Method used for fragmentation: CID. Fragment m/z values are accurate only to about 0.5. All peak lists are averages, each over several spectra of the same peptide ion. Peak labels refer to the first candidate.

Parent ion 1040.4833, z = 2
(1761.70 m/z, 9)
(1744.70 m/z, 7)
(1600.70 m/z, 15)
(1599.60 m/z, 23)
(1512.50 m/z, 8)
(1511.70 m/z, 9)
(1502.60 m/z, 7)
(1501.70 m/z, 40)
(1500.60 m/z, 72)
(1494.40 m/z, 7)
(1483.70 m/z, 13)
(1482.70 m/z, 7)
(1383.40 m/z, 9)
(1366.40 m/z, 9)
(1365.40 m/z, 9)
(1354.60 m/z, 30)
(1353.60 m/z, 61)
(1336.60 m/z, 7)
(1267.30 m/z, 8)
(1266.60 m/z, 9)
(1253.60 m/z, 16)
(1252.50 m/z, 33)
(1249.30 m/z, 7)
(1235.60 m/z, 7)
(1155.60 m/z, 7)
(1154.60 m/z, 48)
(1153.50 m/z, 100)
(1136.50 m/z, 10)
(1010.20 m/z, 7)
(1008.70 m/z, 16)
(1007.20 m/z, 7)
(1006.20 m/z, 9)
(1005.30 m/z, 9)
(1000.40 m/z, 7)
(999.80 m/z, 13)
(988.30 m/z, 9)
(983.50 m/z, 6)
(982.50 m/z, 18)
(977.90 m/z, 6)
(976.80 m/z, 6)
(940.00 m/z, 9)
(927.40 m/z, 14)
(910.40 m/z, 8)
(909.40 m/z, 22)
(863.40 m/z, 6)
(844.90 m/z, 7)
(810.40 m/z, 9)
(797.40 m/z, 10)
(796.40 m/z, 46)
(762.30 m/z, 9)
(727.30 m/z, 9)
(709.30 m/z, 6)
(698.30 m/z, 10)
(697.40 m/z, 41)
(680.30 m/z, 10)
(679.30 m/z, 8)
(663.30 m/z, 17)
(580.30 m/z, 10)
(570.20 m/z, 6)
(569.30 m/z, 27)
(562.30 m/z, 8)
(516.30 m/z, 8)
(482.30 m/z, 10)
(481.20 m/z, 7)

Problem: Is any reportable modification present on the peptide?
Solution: Yes, namely oxidation on M1.

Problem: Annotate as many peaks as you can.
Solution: 482.30 is y4; 569.30 is y5; 697.40 is y6; 796.40 is y7; 982.50 is y8; 1153.50 is y10; 1252.50 is y11; 1353.60 is y12; 1500.60 is y13; 1599.60 is y14; 481.20 is b4; 580.30 is b5; 727.30 is b6; 927.40 is b8; 1383.40 is b12; 1511.70 is b13; 1761.70 is b15; 679.30 is y6-H2O; 680.30 is y6-NH3; 1136.50 is y10-NH3; 1235.60 is y11-NH3; 1336.60 is y12-NH3; 1482.70 is y13-H2O; 562.30 is b5-H2O; 709.30 is b6-H2O; 810.40 is b7-H2O; 909.40 is b8-H2O; 1266.60 is b11-H2O; 1744.70 is b15-NH3; 1483.70 is y13-NH3 or a13; 570.20 is y5 13C; 698.30 is y6 13C; 797.40 is y7 13C; 910.40 is b8-H2O 13C; 983.50 is y8 13C; 1154.60 is y10 13C; 1253.60 is y11 13C; 1354.60 is y12 13C; 1501.70 is y13 13C; 1512.50 is b13 13C; 1600.70 is y14 13C

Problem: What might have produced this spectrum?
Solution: M(+15.99)EGFVFTVNGWVQSYGSR (99%)

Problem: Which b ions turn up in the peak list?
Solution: b4, b5, b6, b8, b12, b13 and b15.

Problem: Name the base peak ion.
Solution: That's y10 at m/z 1153.50, in other words the last 10 residues (NGWVQSYGSR), charge 1+.

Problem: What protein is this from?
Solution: Probable 5-methyltetrahydropteroyltriglutamate--homocysteine methyltransferase (met26, Q9UT19), residues 509 to 526.